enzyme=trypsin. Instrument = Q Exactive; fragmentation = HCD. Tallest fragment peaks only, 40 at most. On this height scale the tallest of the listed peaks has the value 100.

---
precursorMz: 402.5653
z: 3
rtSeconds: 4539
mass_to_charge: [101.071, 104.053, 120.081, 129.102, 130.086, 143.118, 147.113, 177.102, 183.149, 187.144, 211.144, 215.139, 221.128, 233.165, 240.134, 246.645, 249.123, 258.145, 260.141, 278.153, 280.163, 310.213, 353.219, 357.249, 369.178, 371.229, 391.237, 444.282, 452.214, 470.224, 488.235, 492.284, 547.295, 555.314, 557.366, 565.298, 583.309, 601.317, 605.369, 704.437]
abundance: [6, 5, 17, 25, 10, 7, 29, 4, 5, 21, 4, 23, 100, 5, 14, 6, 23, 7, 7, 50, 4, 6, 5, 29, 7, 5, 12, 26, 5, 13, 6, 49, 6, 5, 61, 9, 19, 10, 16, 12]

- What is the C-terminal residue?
  Lysine (K).

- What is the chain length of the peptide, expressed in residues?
  10 amino acid residues.

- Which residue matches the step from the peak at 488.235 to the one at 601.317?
  The observed gap, 113.082, agrees with the residue mass of leucine or isoleucine (L/I), 113.084.

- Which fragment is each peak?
  278.153 is y2+ | 492.284 is y4+ | 147.113 is y1+ | 129.102 is y1-H2O+ | 583.309 is b5-H2O+ | 605.369 is y5+ | 240.134 is b2-H2O+ | 470.224 is b4-H2O+ | 391.237 is y3+ | 601.317 is b5+ | 130.086 is y1-NH3+ | 369.178 is b3-H2O+ | 258.145 is b2+ | 260.141 is y2-H2O+ | 488.235 is b4+ | 246.645 is y4++ | 104.053 is imm. M

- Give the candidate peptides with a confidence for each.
  EKETLITIMK [confident]
Likely also present: TFISPIK (2+, m/z 403.24): 249.123 is b2+ | 357.249 is y3+ | 444.282 is y4+ | 557.366 is y5+ | 704.437 is y6+